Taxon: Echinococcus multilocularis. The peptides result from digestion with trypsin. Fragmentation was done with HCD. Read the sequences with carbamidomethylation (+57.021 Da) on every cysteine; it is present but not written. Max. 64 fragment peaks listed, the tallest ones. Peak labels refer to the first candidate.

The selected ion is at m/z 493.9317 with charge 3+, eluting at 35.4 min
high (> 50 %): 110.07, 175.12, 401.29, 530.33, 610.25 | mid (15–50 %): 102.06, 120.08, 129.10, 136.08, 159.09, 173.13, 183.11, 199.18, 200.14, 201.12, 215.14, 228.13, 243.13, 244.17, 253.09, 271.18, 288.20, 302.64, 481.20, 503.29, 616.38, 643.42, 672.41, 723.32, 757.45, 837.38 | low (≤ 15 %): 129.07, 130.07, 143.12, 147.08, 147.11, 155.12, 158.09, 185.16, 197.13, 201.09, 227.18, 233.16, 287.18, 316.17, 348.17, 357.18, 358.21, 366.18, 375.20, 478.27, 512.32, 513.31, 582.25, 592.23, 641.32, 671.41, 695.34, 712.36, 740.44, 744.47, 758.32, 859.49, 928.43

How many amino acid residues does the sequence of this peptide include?
It has 12 residues.

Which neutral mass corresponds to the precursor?
Mass (neutral) 1478.773 Da, computed as (m/z − 1.00728) × 3.

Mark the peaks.
- y1, 175.12
- y2, 288.20
- y3, 401.29
- y4, 530.33
- y5, 643.42
- y6, 757.45
- b2, 253.09
- b3, 366.18
- b4, 481.20
- b5, 610.25
- b6, 723.32
- b7, 837.38
- y1-NH3, 158.09
- y2-NH3, 271.18
- y4-H2O, 512.32
- b3-H2O, 348.17
- b5-H2O, 592.23
- a5, 582.25
- a6, 695.34
- II-CO internal, 199.18
- LN-CO internal, 200.14
- EL-CO internal, 215.14
- II internal, 227.18
- LN internal, 228.13
- EL internal, 243.13
- ELN internal, 357.18
- imm. E, 102.06
- imm. H, 110.07

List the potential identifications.
HDLDELNIEIIR (high)